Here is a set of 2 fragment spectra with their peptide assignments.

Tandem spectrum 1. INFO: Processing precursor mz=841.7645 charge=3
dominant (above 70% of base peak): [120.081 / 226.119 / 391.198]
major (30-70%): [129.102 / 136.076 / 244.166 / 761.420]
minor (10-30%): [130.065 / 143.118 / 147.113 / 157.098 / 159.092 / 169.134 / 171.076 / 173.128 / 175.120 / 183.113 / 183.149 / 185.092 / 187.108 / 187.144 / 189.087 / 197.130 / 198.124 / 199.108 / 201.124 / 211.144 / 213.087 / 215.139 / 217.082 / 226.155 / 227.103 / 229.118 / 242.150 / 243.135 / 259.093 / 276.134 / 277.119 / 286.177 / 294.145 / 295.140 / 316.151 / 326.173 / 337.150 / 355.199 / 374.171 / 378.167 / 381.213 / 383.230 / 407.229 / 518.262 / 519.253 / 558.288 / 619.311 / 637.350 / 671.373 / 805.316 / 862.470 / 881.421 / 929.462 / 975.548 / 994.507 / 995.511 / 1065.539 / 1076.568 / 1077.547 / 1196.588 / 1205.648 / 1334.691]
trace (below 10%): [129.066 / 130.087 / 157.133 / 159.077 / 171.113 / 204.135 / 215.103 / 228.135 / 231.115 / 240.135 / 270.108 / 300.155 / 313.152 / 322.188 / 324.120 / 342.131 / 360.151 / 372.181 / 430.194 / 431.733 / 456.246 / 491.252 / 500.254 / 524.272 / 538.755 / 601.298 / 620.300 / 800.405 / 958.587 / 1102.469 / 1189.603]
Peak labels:
| m/z | ion |
|---|---|
| 147.113 | y1 +K |
| 244.166 | y2 +P |
| 407.229 | y3 +Y |
| 761.420 | y6 +PEK |
| 381.213 | y6++ |
| 862.470 | y7 +T |
| 431.733 | y7++ |
| 975.548 | y8 +L |
| 1205.648 | y10 +ET |
| 1334.691 | y11 +E |
| 217.082 | b2 +TD |
| 316.151 | b3 +V |
| 430.194 | b4 +N |
| 558.288 | b5 +K |
| 671.373 | b6 +I |
| 929.462 | b8 +EE |
| 1189.603 | b10 +FL |
| 129.102 | y1-H2O |
| 130.087 | y1-NH3 |
| 226.155 | y2-H2O |
| 189.087 | a2 |
| 355.199 | int(PEK) |
| 456.246 | int(TPEK) |
| 518.262 | int(PEKY) |
| 120.081 | immonium F |
| 136.076 | immonium Y |
ID: TDVNKIEEFLEETLTPEKYPK (prob. 0.99)
Matched intensity: 36%
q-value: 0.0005
Taxon: Mus musculus

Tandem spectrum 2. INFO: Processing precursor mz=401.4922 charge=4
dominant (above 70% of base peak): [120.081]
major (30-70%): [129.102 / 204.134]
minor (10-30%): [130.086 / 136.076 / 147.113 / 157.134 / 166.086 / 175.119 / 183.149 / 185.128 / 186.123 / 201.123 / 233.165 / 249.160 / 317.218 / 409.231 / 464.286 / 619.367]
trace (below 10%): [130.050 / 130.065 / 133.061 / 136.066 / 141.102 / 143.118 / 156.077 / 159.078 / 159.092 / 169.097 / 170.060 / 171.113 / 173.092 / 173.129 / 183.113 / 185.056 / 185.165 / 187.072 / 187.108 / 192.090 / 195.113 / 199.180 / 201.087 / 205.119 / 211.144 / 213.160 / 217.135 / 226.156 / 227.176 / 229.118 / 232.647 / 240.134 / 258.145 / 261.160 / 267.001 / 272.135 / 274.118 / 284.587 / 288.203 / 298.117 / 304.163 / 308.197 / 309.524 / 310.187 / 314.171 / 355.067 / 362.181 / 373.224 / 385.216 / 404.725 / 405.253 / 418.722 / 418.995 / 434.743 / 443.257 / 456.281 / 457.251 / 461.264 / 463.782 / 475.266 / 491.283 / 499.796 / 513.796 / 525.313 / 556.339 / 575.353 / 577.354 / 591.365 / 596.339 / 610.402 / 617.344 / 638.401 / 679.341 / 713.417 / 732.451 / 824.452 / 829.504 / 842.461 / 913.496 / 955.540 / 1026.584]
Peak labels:
| m/z | ion |
|---|---|
| 147.113 | y1 +K |
| 204.134 | y2 +G |
| 317.218 | y3 +L |
| 464.286 | y4 +F |
| 232.647 | y4++ |
| 373.224 | y13++++ |
| 185.128 | b2 +LA |
| 314.171 | b3 +E |
| 913.496 | b8 |
| 457.251 | b8++ |
| 1026.584 | b9 +L |
| 513.796 | b9++ |
| 129.102 | y1-H2O |
| 130.086 | y1-NH3 |
| 186.123 | y2-H2O |
| 187.108 | y2-NH3 |
| 157.134 | a2 |
| 456.281 | int(KVDL) |
| 120.081 | immonium F |
ID: LAEKEKVDLLFLGK (prob. 0.99)
Matched intensity: 47%
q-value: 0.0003

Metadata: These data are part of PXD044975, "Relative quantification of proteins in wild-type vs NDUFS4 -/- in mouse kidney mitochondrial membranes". The sample comes from Mus musculus. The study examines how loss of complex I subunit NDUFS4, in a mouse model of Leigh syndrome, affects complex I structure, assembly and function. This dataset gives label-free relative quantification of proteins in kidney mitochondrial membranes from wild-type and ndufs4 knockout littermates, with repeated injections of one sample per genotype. Kidney mitochondrial membranes (20 µg) digested with trypsin in 0.5% deoxycholate for 48 h; deoxycholate removed by ethyl acetate extraction; nano C18 reverse-phase LC, 84 min gradient; Q Exactive Plus, HCD top-10 DDA, label-free. The protease here was trypsin. The fragmentation method was HCD.